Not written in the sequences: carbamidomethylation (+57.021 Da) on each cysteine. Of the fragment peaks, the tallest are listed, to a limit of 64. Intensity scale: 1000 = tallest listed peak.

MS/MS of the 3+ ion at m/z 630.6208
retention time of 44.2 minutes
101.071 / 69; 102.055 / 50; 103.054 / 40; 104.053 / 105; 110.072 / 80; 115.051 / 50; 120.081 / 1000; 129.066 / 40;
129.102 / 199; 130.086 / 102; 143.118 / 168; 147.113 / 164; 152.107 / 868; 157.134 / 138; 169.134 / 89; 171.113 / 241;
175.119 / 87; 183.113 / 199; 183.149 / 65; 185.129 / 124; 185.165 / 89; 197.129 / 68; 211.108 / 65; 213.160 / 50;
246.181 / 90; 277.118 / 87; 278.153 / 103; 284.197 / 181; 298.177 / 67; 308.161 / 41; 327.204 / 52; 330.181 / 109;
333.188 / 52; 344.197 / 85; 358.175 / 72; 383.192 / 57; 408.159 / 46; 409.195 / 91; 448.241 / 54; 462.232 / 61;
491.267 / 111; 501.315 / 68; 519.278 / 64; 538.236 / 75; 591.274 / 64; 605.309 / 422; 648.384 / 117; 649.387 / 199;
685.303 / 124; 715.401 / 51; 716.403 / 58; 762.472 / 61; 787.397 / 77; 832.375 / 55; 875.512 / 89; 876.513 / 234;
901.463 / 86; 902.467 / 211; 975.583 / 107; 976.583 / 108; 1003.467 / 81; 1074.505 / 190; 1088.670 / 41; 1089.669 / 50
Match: LAMTK(+68.03)TNDDFFEMMK, 0.99
Monoisotopic mass: 1888.8409 Da
Explained intensity: 29%
Bonds covered: 7 of 14
Source protein: Transcription termination factor Rho (rho, P0AG32)
Protein positions: 403-417
Species: Escherichia coli
Residues the ladder does not order: L1-A2, M3-D9
Assigned peaks: y1 +K (147.113) | y2 +M (278.153) | y3 +M (409.195) | y4 +E (538.236) | y5 +F (685.303) | y6 +F (832.375) | b2 +LA (185.129) | y1-H2O (129.102) | y1-NH3 (130.086) | a2 (157.134) | internal FEM (408.159) | imm E (102.055) | imm M (104.053) | imm F (120.081)
Apparently also in the isolation window: AVLVNIFGGIVR, 2+, precursor 629.39. Ions: b2 (171.113) | y1 (175.119) | b3 (284.197) | y5 (501.315) | y6 (648.384) | y8 (875.512)

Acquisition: Sample from Escherichia coli. Conditions of this sample: material: whole-cell protein; genotype: wild type; extract: crotonyl-lysine peptide enrichment. Protease for the digest: trypsin. Instrument and fragmentation method: Q Exactive, HCD.